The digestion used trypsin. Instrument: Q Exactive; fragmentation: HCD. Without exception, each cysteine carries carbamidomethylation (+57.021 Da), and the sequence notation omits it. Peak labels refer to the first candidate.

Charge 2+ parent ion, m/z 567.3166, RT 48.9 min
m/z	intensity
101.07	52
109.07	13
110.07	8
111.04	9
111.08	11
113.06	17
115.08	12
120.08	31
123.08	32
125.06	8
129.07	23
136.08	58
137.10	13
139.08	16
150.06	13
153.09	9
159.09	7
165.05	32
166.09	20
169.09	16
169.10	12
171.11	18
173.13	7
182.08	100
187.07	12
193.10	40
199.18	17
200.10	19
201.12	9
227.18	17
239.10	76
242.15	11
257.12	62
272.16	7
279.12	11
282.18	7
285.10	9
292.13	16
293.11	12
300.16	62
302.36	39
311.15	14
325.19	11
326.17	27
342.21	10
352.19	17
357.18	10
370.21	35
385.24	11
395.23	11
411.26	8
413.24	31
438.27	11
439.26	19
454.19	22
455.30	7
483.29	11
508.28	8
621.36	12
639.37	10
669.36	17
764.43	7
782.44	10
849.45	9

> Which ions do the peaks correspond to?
{"182.08": "y1+ +Y", "239.10": "y2+ +G", "352.19": "y3+ +I", "129.07": "b2+ +GA", "257.12": "b3+ +Q", "370.21": "b4+ +I", "483.29": "b5+ +L", "669.36": "b7+ +GE", "782.44": "b8+ +I", "101.07": "a2+", "342.21": "a4+", "455.30": "a5+", "300.16": "int(LGE)", "413.24": "int(ILGE)", "136.08": "immonium Y"}

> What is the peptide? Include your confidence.
* GAQILGEIIGY [secure]

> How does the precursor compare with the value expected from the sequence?
The calculated m/z equals 567.3137; accordingly, the error equals +5.1 ppm.

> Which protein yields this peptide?
Nodulation protein E (JBJ86_11725, A0AAN2UYH0), residues 248 to 258 (shared; other genes: 3).

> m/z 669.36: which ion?
m/z 669.36 is due to b7+, that is, the first 7 residues (GAQILGE), charge 1+.